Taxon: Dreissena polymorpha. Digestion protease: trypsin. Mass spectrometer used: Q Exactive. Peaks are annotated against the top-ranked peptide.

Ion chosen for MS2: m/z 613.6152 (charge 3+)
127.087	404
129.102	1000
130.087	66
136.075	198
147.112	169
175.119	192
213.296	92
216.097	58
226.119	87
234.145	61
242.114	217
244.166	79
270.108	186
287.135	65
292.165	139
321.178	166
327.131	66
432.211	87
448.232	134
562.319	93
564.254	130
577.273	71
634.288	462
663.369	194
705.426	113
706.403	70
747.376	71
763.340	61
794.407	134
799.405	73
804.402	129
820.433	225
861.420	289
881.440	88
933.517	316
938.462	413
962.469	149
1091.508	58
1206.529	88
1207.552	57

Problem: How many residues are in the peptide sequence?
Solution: Residues: 16.

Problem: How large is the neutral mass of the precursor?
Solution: A neutral mass of 1837.824 Da follows from (m/z − 1.00728) × 3.

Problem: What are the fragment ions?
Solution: 175.12 -> y1+; 448.23 -> y3+; 577.27 -> y4+; 634.29 -> y5+; 747.38 -> y6+; 804.40 -> y7+; 861.42 -> y8+; 962.47 -> y9+; 1091.51 -> y10+; 1206.53 -> y11+; 216.10 -> internal TGG

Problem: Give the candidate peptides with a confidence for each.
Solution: KTDC(cam)KDETGGLGESWR
Probability correct: 0.99

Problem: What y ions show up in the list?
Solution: y1, y3, y4, y5, y6, y7, y8, y9, y10 and y11.

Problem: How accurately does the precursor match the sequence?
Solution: We calculate m/z 613.6161, so the error is -1.5 ppm.

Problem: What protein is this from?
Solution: F-BAR domain-containing protein (DPMN_011878, A0A9D4N4H7), residues 63 to 78 (not unique: other genes encoding it, 1).